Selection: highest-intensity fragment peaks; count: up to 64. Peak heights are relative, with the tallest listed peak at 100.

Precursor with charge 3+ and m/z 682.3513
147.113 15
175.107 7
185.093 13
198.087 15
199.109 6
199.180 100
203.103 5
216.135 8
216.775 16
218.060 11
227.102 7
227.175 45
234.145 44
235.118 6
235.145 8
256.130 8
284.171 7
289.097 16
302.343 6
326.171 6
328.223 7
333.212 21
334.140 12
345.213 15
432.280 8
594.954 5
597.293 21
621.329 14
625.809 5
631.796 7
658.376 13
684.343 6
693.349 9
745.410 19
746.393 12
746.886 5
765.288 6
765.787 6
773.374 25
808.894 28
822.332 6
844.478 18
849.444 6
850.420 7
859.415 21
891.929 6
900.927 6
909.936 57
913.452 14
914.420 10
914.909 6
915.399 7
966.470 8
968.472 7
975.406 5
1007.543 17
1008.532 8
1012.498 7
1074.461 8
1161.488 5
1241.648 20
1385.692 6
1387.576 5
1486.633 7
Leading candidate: LLTTAC[Carbamidomethyl]GSPHYVSPEVVSK
Posterior probability: 99%
Modified residues: carbamidomethylation on C6
Formula: C90H145N23O29S
Calculated mass: 2044.0299 Da
Precursor error: +1.0 ppm
Bond coverage: 15 of 18
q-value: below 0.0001
From protein: non-specific serine/threonine protein kinase (QR46_3641, A0A132NQT4)
Taxon: Giardia duodenalis
Order taken from the database: G7-S8, P9-H10, P14-E15
Identified fragments: 147.11 -> y1, 175.11 -> internal TT-CO, 185.09 -> internal SP, 199.11 -> internal PE-CO, 199.18 -> a2, 203.10 -> internal TT, 216.14 -> y2-H2O, 218.06 -> internal C[Carbamidomethyl]G, 227.10 -> internal PE, 227.18 -> b2, 234.15 -> y2, 235.12 -> internal PH, 235.15 -> y2 13C, 289.10 -> internal AC[Carbamidomethyl]G, 326.17 -> internal PEV, 328.22 -> b3, 333.21 -> y3, 432.28 -> y4, 621.33 -> y11 2+, 658.38 -> y6, 684.34 -> y13-H2O 2+, 693.35 -> y13 2+, 745.41 -> y7, 773.37 -> y14 2+, 808.89 -> y15 2+, 844.48 -> y8, 859.42 -> y16 2+, 900.93 -> y17-H2O 2+, 909.94 -> y17 2+, 966.47 -> y18 2+, 1007.54 -> y9, 1241.65 -> y11, 1385.69 -> y13

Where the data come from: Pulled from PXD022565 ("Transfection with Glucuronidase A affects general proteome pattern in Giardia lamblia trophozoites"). Sample source (organism): Giardia duodenalis assemblage B. Conditions of this sample: strain: WBC6; material: trophozoites; genotype: wild type (untransfected); medium: modified TYI-S-33. The proteins had been digested by trypsin. Instrument: Q Exactive HF, HCD.